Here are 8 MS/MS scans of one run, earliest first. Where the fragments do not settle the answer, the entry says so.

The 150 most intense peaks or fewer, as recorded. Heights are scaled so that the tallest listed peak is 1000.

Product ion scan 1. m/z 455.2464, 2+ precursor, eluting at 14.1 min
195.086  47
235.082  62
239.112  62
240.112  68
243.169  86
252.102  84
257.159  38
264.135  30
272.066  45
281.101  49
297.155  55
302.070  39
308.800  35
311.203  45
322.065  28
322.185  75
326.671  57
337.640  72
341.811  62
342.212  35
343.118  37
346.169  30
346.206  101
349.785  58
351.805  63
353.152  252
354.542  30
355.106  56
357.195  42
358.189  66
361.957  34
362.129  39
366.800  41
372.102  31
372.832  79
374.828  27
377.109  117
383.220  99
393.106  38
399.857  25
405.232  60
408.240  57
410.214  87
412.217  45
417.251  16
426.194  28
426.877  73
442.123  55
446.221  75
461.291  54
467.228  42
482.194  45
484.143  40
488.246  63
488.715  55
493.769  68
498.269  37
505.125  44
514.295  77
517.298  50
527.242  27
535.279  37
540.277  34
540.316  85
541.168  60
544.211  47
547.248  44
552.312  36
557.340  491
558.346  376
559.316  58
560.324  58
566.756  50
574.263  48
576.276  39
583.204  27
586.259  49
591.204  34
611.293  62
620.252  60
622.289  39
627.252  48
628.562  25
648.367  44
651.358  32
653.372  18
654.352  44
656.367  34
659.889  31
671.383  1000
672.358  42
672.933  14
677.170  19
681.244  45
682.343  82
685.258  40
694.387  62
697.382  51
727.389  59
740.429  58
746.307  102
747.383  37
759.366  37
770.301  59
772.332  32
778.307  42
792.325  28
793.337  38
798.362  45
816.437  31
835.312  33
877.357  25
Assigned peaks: nothing assigned
Rank 1: unassigned
Neutral mass: 908.478 Da

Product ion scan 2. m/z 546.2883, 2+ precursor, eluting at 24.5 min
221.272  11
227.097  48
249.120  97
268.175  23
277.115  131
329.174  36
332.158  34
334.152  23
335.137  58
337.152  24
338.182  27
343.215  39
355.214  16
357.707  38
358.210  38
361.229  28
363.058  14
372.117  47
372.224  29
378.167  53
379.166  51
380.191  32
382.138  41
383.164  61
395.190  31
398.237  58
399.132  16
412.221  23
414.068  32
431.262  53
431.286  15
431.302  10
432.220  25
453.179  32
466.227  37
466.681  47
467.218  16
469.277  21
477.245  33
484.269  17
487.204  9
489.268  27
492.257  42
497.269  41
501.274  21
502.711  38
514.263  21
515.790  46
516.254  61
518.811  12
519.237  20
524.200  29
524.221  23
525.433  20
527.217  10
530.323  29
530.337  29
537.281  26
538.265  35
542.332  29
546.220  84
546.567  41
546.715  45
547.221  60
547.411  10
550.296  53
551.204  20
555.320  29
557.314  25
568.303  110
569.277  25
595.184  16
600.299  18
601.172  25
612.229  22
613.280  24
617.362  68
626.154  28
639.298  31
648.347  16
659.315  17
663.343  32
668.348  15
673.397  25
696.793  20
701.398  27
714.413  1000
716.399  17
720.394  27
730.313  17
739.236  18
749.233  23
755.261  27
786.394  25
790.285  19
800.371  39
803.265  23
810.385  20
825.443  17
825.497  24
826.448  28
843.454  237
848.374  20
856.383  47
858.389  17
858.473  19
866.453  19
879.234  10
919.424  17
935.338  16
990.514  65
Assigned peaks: y5 (431.262) | y6 +V (530.323) | y7 +S (617.362) | y8 +P (714.413) | y8^2+ (357.707) | y9 +E (843.454) | y10 +F (990.514) | b2 +TF (249.120) | b3 +E (378.167) | y9-H2O (825.443) | prec-H2O^2+ (537.281) | internal PSVAAA (497.269)
Rank 1: TFEPSVAAAAK
Confidence: firm, 99%
Next best: none
Modifications: none
Formula: C49H78N12O16
Theoretical neutral mass: 1090.5659 Da
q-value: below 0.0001
From protein: mannose-1-phosphate guanylyltransferase (CCNA_03733, A0A0H3CDV9)
Taxon: Caulobacter vibrioides
Neutral mass: 1090.562 Da
Residues the ladder does not order: A7-K11

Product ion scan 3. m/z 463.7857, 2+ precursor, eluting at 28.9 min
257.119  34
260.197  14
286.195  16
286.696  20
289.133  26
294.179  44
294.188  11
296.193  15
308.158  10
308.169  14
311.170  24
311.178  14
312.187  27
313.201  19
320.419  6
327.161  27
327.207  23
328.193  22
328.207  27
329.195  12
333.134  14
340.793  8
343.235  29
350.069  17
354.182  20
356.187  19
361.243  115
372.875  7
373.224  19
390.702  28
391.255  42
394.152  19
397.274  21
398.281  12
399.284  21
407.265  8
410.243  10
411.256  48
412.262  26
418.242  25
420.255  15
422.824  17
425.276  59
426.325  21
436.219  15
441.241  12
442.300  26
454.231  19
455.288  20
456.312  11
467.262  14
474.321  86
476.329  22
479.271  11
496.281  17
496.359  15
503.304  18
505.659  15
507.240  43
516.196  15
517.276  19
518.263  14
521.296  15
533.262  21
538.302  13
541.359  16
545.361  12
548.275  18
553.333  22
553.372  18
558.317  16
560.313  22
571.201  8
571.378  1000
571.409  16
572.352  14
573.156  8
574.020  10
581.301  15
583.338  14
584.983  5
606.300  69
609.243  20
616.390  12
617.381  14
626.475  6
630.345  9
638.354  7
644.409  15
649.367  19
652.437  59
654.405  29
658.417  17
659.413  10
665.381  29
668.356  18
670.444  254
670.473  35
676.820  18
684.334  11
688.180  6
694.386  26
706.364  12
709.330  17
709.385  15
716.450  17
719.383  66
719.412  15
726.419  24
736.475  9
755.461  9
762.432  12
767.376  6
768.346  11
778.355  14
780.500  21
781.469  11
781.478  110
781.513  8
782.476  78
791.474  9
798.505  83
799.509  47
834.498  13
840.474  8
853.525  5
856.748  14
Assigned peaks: y2 +LK (260.197) | y3 +T (361.243) | y4 +L (474.321) | y5 +P (571.378) | y5^2+ (286.195) | y6 +V (670.444) | y7 +Q (798.505) | b3 +GAQ (257.119) | b4 +V (356.187) | y3-H2O (343.235) | y4-H2O (456.312) | y5-H2O (553.372) | y6-H2O (652.437) | y7-H2O (780.500) | y7-NH3 (781.478) | b5-NH3 (436.219) | b7-H2O (649.367) | b8-H2O (762.432) | internal VPLT (411.256) | internal PLTL (425.276) | internal VPLT isotope (412.262) | y7-NH3 isotope (782.476) | y7 isotope (799.509)
Rank 1: GAQVPLTLK
Confidence: firm, 99%
Next best: none
Modifications: none
Formula: C42H75N11O12
Theoretical neutral mass: 925.5597 Da
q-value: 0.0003
From protein: Copper(I)-binding protein (CCNA_03617, A0A0H3CFF5)
Taxon: Caulobacter vibrioides
Neutral mass: 925.557 Da
Residues the ladder does not order: G1-A2, L8-K9

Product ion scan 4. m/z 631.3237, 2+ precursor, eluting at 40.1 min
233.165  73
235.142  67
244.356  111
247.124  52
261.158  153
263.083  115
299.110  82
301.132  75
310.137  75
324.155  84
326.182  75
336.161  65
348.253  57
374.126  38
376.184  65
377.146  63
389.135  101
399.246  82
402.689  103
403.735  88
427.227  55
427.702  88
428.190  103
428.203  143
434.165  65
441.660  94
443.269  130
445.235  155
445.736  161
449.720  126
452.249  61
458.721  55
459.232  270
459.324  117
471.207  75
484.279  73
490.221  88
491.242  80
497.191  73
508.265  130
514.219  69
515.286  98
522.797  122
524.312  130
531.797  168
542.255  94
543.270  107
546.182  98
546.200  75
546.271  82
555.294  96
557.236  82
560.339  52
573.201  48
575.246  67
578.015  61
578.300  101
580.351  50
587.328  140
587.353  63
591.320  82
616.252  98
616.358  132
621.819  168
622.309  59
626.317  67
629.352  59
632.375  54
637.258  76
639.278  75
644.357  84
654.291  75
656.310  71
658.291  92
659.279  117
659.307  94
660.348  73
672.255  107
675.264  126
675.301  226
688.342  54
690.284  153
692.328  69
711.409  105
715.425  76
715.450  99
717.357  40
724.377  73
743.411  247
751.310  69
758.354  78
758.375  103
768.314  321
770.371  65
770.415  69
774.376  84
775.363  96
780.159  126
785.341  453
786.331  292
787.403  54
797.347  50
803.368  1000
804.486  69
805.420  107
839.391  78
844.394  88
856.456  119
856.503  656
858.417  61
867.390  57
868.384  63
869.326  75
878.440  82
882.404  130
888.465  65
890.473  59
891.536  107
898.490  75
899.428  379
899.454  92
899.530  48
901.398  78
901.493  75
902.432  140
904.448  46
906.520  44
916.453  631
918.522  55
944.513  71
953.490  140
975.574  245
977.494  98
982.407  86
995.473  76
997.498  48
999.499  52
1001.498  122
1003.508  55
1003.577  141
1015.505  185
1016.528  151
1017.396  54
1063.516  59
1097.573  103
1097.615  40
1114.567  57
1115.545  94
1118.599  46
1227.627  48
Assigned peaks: y2 +VE (247.124) | y5 +QIV (587.328) | b3 +IDF (376.184) | b4 +N (490.221) | b6 +GQ (675.301) | b7 +Q (803.368) | b8 +I (916.453) | b9 +V (1015.505) | b10 +V (1114.567) | b7-H2O (785.341) | b7-NH3 (786.331) | b8-NH3 (899.428) | b9-H2O (997.498) | b10-NH3 (1097.573) | a7 (775.363) | prec-H2O^2+ (622.309) | internal GQQI (427.227) | internal DFNG (434.165)
Rank 1: IDFNGQQIVVE
Confidence: good, 95%
Next best: none
Modifications: none
Formula: C56H88N14O19
Theoretical neutral mass: 1260.6350 Da
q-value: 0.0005
From protein: Aspartate-semialdehyde dehydrogenase (asd, A0A0H3CDS9)
Taxon: Caulobacter vibrioides
Neutral mass: 1260.633 Da
Residues the ladder does not order: I1-F3, G5-Q6

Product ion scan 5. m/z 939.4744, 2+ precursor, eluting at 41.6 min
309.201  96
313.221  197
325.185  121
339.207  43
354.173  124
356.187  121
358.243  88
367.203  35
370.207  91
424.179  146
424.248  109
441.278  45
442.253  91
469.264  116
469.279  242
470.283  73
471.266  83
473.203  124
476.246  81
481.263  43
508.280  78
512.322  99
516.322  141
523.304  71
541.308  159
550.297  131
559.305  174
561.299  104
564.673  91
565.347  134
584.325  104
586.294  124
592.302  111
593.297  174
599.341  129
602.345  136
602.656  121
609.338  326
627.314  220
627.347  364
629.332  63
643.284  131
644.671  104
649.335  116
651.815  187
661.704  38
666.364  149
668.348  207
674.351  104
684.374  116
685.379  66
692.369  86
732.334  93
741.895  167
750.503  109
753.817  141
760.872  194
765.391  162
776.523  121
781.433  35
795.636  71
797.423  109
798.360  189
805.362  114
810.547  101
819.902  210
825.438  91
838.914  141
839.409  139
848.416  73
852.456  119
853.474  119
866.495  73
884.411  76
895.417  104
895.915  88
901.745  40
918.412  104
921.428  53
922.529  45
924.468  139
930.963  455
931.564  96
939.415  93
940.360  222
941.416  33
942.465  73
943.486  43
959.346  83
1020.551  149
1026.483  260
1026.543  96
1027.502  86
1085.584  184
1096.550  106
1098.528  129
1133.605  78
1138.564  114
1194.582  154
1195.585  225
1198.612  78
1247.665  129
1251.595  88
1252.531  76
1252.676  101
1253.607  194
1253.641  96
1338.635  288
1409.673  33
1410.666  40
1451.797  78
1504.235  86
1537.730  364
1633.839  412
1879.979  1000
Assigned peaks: y9 (1026.483) | y11 +PA (1194.582) | y12 +G (1251.595) | y13 +S (1338.635) | y14 +A (1409.673) | y15 +Q (1537.730) | b5 (469.279) | b7 +AS (627.347) | b8 +G (684.374) | b10 +PA (852.456) | b12 +PA (1020.551) | b17 (1633.839) | b7-H2O (609.338) | b8-H2O (666.364) | prec-NH3^2+ (930.963) | b5 isotope (470.283) | b8 isotope (685.379) | y11 isotope (1195.585) | y14 isotope (1410.666)
Rank 1: ALGVQASGPAPADTLFHPE
Confidence: good, 90%
Next best: none
Modifications: none
Formula: C84H128N22O27
Theoretical neutral mass: 1876.9319 Da
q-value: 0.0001
From protein: 4-hydroxythreonine-4-phosphate dehydrogenase (pdxA, Q9A7N4)
Taxon: Caulobacter vibrioides
Neutral mass: 1876.934 Da
Residues the ladder does not order: A1-V4, P9-A10, P11-A12, D13-H17, P18-E19

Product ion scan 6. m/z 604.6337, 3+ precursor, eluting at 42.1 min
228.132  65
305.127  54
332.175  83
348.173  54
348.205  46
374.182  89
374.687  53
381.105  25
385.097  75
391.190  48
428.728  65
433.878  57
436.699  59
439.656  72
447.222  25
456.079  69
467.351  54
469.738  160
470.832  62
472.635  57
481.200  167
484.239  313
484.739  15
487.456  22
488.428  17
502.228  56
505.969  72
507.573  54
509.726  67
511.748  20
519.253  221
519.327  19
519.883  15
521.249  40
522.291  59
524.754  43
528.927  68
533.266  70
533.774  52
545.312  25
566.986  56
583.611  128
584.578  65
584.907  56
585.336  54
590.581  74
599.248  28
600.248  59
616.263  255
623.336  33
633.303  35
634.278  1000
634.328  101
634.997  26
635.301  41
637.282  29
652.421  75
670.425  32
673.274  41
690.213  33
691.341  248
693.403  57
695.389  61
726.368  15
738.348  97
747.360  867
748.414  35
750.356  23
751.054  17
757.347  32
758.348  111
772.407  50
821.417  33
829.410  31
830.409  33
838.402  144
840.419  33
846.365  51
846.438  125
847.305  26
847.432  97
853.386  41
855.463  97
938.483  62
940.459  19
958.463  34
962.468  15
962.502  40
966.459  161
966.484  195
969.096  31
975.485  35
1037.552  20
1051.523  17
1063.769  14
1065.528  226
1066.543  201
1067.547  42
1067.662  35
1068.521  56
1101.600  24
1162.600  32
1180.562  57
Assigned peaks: y3 +Q(+0.98)SR (391.190) | y4 +Q (519.253) | y5 +D (634.278) | y6 +I (747.360) | y6^2+ (374.182) | y7 +V (846.438) | b4 (481.200) | b6 +PI (691.341) | b7 +F (838.402) | b8 +Q (966.459) | b9 +V (1065.528) | b9^2+ (533.266) | y4-NH3 (502.228) | y5-H2O (616.263) | y7-NH3 (829.410) | y12-NH3^2+ (726.368) | y14-NH3^2+ (840.419) | b9-NH3^2+ (524.754) | internal QV (228.132) | internal PIFQV (585.336) | y6^2+ isotope (374.687) | y7-NH3 isotope (830.409)
Rank 1: DLDHPIFQVIDQQ(+0.98)SR
Confidence: good, 95%
Next best: none
Modifications: deamidation on Q13
Formula: C79H122N22O27
Theoretical neutral mass: 1810.8850 Da
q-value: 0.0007
From protein: TonB dependent receptor (CCNA_03615, A0A0H3CDK2)
Taxon: Caulobacter vibrioides
Neutral mass: 1810.879 Da
Residues the ladder does not order: D1-H4, P5-I6, Q13-R15

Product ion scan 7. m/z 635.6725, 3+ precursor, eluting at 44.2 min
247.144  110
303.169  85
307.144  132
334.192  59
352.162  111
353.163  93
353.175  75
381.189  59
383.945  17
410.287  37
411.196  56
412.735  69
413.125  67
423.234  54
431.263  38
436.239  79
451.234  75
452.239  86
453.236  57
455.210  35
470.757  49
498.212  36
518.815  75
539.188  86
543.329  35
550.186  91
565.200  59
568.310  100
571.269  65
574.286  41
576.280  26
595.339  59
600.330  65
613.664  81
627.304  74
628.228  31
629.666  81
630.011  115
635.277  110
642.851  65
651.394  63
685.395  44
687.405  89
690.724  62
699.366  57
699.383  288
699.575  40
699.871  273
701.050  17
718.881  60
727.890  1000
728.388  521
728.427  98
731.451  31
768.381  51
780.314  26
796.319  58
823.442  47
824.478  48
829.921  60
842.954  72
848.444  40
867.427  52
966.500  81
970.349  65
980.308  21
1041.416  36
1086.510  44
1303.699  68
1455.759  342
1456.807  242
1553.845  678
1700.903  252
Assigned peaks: y6 (687.405) | y7 +H (824.478) | y7^2+ (412.735) | y10^2+ +LFD (600.330) | y12^2+ +PT (699.383) | y13^2+ +G (727.890) | y14 +V (1553.845) | y15 +F (1700.903) | b3 +GFF (352.162) | b4 +V (451.234) | b9 (966.500) | y13-H2O^2+ (718.881) | prec-H2O^3+ (629.666) | internal FV (247.144) | internal PTLFD (574.286) | y13^2+ isotope (728.388)
Rank 1: GFFVGPTLFDHVKPTSR
Confidence: firm, 99%
Next best: none
Modifications: none
Formula: C90H133N23O23
Theoretical neutral mass: 1903.9945 Da
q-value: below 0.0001
From protein: methylmalonate-semialdehyde dehydrogenase (CoA acylating) (iolA, A0A0H3C960)
Taxon: Caulobacter vibrioides
Neutral mass: 1903.996 Da
Residues the ladder does not order: G1-F2, P6-T7, L8-F9, V12-R17

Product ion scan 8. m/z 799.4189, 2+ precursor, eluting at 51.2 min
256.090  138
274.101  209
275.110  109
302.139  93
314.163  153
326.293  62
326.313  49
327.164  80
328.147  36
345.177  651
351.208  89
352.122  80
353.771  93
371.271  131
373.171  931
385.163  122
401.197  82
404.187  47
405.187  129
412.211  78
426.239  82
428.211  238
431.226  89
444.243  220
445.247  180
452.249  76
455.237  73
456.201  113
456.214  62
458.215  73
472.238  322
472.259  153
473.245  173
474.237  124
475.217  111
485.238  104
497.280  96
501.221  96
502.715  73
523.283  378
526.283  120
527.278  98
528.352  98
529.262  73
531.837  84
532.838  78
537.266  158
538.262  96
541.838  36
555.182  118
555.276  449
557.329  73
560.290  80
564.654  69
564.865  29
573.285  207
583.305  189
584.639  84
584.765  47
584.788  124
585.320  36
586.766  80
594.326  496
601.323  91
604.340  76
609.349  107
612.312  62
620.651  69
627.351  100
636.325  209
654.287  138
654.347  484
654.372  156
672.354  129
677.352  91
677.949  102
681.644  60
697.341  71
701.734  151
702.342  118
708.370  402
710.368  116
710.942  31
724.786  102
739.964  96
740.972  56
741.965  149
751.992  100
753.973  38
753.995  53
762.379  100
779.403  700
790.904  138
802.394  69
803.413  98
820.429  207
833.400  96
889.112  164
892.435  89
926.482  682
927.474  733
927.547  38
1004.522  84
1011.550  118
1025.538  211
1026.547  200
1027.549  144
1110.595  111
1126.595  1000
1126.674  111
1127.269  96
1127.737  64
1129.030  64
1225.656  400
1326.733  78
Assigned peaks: y3 +GFK (351.208) | y4 +T (452.249) | y5 +A (523.283) | y6 +A (594.326) | y7 +N (708.370) | y8 +A (779.403) | y9 +F (926.482) | y10 +V (1025.538) | y11 +T (1126.595) | y12 +V (1225.656) | b3 +ASD (274.101) | b4 +V (373.171) | b5 +V (472.238) | b6 +T (573.285) | b7 +V (672.354) | b10 +FAN (1004.522) | y8-NH3 (762.379) | b3-H2O (256.090) | b6-H2O (555.276) | b7-H2O (654.347) | a4 (345.177) | a5 (444.243) | prec-NH3^2+ (790.904) | b5 isotope (473.245) | y10 isotope (1026.547) | y10 2nd isotope (1027.549)
Rank 1: ASDVVTVFANAATGFK
Confidence: firm, 99%
Next best: none
Modifications: none
Formula: C72H112N18O23
Theoretical neutral mass: 1596.8148 Da
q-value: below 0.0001
From protein: TonB-dependent outer membrane channel HutA (hutA, A0A0H3CA06)
Taxon: Caulobacter vibrioides
Neutral mass: 1596.823 Da
Residues the ladder does not order: A1-D3, G14-K16

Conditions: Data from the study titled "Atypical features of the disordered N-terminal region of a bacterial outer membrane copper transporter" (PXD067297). Origin (species): Caulobacter vibrioides NA1000. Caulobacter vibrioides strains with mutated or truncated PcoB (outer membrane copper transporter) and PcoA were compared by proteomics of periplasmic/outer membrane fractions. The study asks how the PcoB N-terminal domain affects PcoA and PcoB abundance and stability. Sample details: strain: NA1000; medium: PYE. The enzyme used for digestion was trypsin. The instrument in this experiment was timsTOF Pro.